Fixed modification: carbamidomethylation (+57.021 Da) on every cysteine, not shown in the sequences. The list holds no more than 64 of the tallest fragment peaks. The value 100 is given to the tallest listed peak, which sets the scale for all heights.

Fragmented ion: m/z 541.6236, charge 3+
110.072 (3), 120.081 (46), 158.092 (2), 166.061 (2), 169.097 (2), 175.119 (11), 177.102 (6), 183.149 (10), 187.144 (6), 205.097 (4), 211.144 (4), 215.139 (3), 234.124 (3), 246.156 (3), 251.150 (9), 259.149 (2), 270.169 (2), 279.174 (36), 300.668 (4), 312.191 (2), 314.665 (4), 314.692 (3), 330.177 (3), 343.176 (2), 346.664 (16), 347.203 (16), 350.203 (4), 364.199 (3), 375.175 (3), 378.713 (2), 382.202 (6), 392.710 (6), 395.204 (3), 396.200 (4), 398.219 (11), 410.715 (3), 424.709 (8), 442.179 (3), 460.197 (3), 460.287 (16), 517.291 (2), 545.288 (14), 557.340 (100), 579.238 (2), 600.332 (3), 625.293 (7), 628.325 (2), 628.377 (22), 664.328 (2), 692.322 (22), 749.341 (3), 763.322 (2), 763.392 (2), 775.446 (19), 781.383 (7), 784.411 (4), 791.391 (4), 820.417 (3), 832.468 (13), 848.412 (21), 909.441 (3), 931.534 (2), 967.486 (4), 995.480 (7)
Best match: LHFFM[Oxidation]VGFAPLTAR
Probability correct: 0.99
Mods: oxidation on M5
Elemental formula: C78H115N19O17S
Calculated mass: 1621.8439 Da
Mass error: +3.1 ppm
Bonds covered: 12 of 13
Protein's organism: Phaffia rhodozyma
Stretches of unproven order: L1-H2
Interpreted peaks:
110.072 3 imm(H)
120.081 46 imm(F)
158.092 2 y1-NH3
166.061 2 n/a
169.097 2 int. AP
175.119 11 y1
177.102 6 int. GF-CO
183.149 10 int. PL-CO
187.144 6 int. LT-CO
205.097 4 int. GF
211.144 4 int. PL
215.139 3 int. LT
234.124 3 n/a
246.156 3 y2
251.150 9 b2
259.149 2 n/a
270.169 2 y5-H2O^2
279.174 36 y5^2
300.668 4 n/a
312.191 2 int. PLT
314.665 4 n/a
314.692 3 y6^2
330.177 3 y3-NH3
343.176 2 n/a
346.664 16 b5^2
347.203 16 y3
350.203 4 n/a
364.199 3 n/a
375.175 3 n/a
378.713 2 n/a
382.202 6 n/a
392.710 6 n/a
395.204 3 n/a
396.200 4 b6^2
398.219 11 b3
410.715 3 n/a
424.709 8 b7^2
442.179 3 int. FFM[Oxidation]
460.197 3 n/a
460.287 16 y4
517.291 2 a4
545.288 14 b4
557.340 100 y5
579.238 2 int. HFFM[Oxidation]
600.332 3 n/a
625.293 7 n/a
628.325 2 b5-CH4SO
628.377 22 y6
664.328 2 a5
692.322 22 b5
749.341 3 n/a
763.322 2 n/a
763.392 2 a6
775.446 19 y7
781.383 7 n/a
784.411 4 b7-CH4SO
791.391 4 b6
820.417 3 a7
832.468 13 y8
848.412 21 b7
909.441 3 n/a
931.534 2 y9
967.486 4 a8
995.480 7 b8

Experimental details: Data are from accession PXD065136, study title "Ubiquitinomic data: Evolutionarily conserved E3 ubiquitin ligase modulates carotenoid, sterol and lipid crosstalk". Species of origin: Phaffia rhodozyma. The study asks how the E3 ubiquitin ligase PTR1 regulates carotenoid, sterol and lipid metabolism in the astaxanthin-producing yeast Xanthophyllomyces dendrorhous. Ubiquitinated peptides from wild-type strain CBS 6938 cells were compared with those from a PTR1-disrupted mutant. Proteins were extracted from 12 h cultures in urea buffer, alkylated with iodoacetamide, digested with trypsin and desalted on C18. K-ε-GG peptides were enriched by antibody. Analysis used nanoLC C18 on a Q Exactive HF-X in positive mode, DDA top20 with HCD. Sample conditions: strain: CBS 6938; genotype: wild type; material: cells; time: 12 h culture; extract: K-ε-GG ubiquitin remnant peptide enrichment. Protease for the digest: trypsin. Recorded with HCD fragmentation (instrument: Q Exactive HF-X).